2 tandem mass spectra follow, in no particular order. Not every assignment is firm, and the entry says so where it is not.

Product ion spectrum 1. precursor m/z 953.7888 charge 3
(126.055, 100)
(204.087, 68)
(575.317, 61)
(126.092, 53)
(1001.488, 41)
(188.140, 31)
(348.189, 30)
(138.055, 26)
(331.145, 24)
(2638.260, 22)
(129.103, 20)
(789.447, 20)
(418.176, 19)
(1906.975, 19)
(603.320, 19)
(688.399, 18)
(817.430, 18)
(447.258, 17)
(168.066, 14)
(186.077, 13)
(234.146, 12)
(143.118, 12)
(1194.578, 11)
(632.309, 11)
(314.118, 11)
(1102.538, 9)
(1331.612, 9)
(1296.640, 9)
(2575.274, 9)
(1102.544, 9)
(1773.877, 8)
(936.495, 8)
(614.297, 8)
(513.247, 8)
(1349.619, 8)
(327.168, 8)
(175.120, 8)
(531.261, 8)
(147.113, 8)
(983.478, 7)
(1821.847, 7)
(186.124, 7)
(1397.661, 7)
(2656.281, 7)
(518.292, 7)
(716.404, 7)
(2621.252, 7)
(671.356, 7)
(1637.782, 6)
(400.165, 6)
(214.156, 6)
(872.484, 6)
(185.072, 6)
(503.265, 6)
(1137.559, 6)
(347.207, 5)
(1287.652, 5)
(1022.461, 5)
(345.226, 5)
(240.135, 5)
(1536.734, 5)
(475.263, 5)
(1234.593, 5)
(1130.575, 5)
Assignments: -
Putative IDs: unknown

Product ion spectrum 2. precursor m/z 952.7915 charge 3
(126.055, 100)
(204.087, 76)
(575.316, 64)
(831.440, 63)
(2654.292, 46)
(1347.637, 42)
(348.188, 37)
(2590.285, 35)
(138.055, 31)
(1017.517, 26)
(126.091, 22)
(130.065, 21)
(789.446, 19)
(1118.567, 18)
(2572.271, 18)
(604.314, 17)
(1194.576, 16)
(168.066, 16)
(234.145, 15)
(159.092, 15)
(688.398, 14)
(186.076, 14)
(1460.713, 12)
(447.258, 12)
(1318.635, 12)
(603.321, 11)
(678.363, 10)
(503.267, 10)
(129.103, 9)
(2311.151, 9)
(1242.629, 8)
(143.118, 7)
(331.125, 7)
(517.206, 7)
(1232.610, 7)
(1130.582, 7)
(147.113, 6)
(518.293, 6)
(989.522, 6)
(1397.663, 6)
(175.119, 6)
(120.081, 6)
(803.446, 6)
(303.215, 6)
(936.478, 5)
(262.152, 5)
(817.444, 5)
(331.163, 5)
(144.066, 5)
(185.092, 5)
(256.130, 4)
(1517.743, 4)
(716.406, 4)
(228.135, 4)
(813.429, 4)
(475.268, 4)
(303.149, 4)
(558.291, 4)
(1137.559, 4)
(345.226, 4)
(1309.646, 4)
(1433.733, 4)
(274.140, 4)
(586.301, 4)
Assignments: -
Putative IDs: unknown

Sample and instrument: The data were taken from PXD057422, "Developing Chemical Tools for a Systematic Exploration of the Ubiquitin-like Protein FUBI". Sample source (organism): Homo sapiens. Conditions of this sample: strain: HEK293T; material: cell lysate pulldown; extract: neutravidin affinity pulldown. Enzymatic digestion was performed using trypsin. Spectra from Orbitrap Exploris 480. Peaks come from MaxQuant's processed lists, in which most multiply charged fragments are given as 1+.